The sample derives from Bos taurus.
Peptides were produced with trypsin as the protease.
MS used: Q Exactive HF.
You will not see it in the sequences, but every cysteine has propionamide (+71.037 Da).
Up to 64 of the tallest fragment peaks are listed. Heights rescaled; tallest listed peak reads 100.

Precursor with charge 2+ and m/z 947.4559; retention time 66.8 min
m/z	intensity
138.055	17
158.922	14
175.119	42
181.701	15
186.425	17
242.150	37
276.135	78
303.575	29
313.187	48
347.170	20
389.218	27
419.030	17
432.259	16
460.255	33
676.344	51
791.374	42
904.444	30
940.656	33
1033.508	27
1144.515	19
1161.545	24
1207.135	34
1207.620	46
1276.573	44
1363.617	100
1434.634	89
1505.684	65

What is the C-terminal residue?
That is arginine (R).

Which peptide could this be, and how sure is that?
GAFLAASDQELDCDVLR
ID confidence: 0.99

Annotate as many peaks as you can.
mz,ion
1363.62,y11
1434.63,y12
276.14,b3
1505.68,y13
676.34,y5
1276.57,y10
791.37,y6
175.12,y1
460.26,b5
904.44,y7
389.22,b4
1033.51,y8
1161.55,y9
1144.52,y9-NH3
432.26,a5

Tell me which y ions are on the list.
y1, y5, y6, y7, y8, y9, y10, y11, y12 and y13.

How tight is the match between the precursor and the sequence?
The m/z should be 947.4542 in theory, so the error is +1.8 ppm.

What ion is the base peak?
The identity of the m/z 1363.617 peak is y11: the last 11 residues (SDQELDCDVLR), charge 1+.